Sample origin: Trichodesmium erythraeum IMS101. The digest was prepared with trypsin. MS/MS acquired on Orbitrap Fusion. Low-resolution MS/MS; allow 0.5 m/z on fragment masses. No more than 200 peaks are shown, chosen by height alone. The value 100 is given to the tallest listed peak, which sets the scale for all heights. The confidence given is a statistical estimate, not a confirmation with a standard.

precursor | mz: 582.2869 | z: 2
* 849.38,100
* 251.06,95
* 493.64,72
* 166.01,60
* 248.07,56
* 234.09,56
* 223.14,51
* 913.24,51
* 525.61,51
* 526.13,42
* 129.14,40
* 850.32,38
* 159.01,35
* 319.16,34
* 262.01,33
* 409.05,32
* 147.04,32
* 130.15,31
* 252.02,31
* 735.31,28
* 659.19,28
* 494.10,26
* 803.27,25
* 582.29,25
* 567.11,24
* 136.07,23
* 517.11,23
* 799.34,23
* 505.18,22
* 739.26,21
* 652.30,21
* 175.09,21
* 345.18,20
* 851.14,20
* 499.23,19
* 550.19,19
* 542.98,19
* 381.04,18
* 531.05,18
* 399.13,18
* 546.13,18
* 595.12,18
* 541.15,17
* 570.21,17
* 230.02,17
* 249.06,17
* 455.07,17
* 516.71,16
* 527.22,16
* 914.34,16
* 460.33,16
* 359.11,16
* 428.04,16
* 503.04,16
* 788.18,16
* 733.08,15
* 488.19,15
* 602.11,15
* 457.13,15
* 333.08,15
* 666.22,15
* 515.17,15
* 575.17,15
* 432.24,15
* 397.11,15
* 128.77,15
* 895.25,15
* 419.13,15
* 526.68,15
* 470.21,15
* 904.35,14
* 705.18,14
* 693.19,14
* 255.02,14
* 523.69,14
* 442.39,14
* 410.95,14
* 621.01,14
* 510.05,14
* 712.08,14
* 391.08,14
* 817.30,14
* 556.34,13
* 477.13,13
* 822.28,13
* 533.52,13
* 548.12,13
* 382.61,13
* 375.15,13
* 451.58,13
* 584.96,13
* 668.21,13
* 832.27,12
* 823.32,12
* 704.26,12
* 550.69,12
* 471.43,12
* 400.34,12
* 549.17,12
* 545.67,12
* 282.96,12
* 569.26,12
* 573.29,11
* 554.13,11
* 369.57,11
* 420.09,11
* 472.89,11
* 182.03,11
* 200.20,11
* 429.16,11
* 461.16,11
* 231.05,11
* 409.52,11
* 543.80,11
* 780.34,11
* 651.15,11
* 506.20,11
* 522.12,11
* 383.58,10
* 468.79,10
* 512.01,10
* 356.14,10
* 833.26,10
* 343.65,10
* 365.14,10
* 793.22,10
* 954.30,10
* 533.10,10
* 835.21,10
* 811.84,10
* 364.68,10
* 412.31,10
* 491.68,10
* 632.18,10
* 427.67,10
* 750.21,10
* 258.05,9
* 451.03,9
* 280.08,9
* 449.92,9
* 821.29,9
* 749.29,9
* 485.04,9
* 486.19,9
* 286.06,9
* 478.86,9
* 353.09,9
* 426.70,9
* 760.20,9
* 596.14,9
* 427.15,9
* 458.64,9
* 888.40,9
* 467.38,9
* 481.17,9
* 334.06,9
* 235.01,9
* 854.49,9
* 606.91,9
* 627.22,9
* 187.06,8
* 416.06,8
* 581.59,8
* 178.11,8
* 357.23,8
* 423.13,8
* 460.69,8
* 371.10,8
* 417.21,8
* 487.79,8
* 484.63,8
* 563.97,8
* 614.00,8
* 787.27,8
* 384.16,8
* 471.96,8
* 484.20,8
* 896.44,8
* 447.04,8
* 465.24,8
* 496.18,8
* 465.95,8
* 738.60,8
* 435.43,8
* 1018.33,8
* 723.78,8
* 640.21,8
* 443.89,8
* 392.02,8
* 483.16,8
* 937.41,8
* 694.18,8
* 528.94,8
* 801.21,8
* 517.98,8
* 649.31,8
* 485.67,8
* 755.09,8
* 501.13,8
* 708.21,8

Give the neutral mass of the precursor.
The m/z less the proton mass (1.00728), all multiplied by 2, is 1162.559 Da.

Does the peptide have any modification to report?
Yes (oxidation on M4).

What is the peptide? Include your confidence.
  IHNM[+15.9949]FWATK | 99%

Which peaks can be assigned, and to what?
[(147.04, "y1"), (159.01, "imm W"), (223.14, "a2"), (248.07, "y2"), (251.06, "b2"), (319.16, "y3"), (365.14, "b3"), (494.10, "b4-H2O"), (505.18, "y4"), (525.61, "y8²⁺"), (573.29, "parent-H2O²⁺"), (652.30, "y5"), (659.19, "b5"), (799.34, "y6"), (913.24, "y7"), (914.34, "y7+i")]

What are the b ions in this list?
b2, b3 and b5.

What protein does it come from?
Putative nickel-containing superoxide dismutase (NISOD) (Tery_0891, Q117N2), residues 141 to 149.

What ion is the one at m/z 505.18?
At m/z 505.18 the ion is y4, which denotes the last 4 residues (WATK), charge 1+.